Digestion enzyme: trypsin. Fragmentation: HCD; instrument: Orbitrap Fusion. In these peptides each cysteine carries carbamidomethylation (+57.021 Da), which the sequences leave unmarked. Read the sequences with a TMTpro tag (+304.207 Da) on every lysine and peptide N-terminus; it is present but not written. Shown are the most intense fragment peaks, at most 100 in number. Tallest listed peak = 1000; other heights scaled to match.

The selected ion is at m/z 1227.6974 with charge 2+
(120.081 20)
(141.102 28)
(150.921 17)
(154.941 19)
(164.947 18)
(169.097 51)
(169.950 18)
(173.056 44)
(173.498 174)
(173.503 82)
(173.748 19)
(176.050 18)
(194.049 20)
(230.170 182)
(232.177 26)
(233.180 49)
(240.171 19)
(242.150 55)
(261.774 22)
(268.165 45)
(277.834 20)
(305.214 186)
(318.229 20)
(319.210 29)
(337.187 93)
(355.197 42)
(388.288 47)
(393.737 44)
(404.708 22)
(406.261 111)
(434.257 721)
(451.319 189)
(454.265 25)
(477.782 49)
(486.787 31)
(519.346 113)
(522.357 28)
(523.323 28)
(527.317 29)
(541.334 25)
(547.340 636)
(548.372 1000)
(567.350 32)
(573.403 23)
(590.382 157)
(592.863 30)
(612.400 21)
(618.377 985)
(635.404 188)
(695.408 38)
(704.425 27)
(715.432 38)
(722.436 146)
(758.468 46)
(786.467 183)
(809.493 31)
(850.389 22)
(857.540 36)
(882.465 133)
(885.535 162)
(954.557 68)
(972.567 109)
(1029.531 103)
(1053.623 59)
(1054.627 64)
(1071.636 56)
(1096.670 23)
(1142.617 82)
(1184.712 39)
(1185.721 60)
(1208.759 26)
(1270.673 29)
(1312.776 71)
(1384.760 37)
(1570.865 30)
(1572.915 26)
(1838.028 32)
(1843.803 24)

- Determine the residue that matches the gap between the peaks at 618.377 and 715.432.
  Measured gap 97.055 versus residue mass 97.053: a match to proline (P).

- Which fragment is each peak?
    451.319 y1+ +K
  548.372 y2+ +P
  635.404 y3+ +S
  722.436 y4+ +S
  882.465 y5+ +C
  1029.531 y6+ +F
  1142.617 y7+ +L
  1270.673 y8+ +Q
  434.257 b1+ +E
  547.340 b2+ +L
  618.377 b3+ +A
  715.432 b4+ +P
  786.467 b5+ +A
  885.535 b6+ +V
  972.567 b7+ +S
  1071.636 b8+ +V
  1184.712 b9+ +L
  1312.776 b10+ +Q
  704.425 y4-H2O+
  954.557 b7-H2O+
  1053.623 b8-H2O+
  406.261 a1+
  519.346 a2+
  590.382 a3+
  758.468 a5+
  857.540 a6+
  141.102 internal-AP-CO
  169.097 internal-AP
  242.150 internal-LQ
  268.165 internal-PAV
  355.197 internal-PAVS
  454.265 internal-PAVSV
  567.350 internal-PAVSVL
  120.081 immonium F
  305.214 cleaved tag
  1054.627 b8-H2O+ iso1

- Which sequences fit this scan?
  ELAPAVSVLQLFCSSPK
Probability: 99%

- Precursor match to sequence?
  The m/z calculates to 1227.6997, so the error is -1.9 ppm.